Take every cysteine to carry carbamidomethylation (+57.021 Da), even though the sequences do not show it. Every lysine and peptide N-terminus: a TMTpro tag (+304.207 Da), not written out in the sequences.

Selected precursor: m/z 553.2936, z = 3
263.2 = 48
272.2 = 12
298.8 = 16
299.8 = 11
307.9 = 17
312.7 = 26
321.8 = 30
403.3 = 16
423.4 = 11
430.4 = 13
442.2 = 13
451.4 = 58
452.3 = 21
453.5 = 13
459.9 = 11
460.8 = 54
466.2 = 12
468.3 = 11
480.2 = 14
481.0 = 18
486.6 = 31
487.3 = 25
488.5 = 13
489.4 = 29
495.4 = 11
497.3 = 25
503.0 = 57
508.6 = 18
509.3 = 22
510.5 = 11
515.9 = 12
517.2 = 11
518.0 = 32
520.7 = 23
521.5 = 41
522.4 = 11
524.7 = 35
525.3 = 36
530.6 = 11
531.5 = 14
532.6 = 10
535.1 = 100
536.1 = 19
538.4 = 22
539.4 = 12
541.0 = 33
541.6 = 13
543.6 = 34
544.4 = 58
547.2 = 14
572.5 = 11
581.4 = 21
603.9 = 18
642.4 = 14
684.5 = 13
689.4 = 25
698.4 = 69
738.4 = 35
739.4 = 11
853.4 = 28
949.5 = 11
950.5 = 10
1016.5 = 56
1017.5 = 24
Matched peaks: 263.2 y2 +PF | 497.3 y4 +PH | 738.4 y7 +GAL | 853.4 y8 +D | 1016.5 y9 +Y | 272.2 b2²⁺ +HT | 642.4 b3 +V | 321.8 b3²⁺ | 403.3 b4²⁺ +Y | 460.8 b5²⁺ +D | 489.4 b6²⁺ +G | 524.7 b7²⁺ +A | 581.4 b8²⁺ +L | 698.4 b10²⁺ +PH | 572.5 b8-H2O²⁺ | 689.4 b10-H2O²⁺ | 739.4 y7 13C | 1017.5 y9 13C
Call: HTVYDGALPHPF (confident, 99%)
Formula: C72[13C]7H113N17[15N]2O20; Explained intensity: 35%; Bond coverage: 8 of 11; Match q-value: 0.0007; Specificity: one end was not made by the enzyme; Residues the ladder does not order: H1-T2, P9-H10, P11-F12

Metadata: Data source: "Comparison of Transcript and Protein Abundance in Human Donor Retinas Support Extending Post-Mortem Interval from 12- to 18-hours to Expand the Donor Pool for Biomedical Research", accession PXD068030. Material from Homo sapiens was analysed. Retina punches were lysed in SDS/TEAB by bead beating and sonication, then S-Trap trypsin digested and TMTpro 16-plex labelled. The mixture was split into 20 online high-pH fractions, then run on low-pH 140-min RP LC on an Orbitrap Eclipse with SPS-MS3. Conditions of this sample: material: retina (macular punch inferior to fovea); mixed in multiplex: post-mortem interval 12 h and 18 h, 7 donors; fraction: high pH fraction 23% acetonitrile. Digestion of the proteins employed trypsin. Instrument: Orbitrap Eclipse, CID. Fragment masses are of low resolution, good to about 0.5 m/z.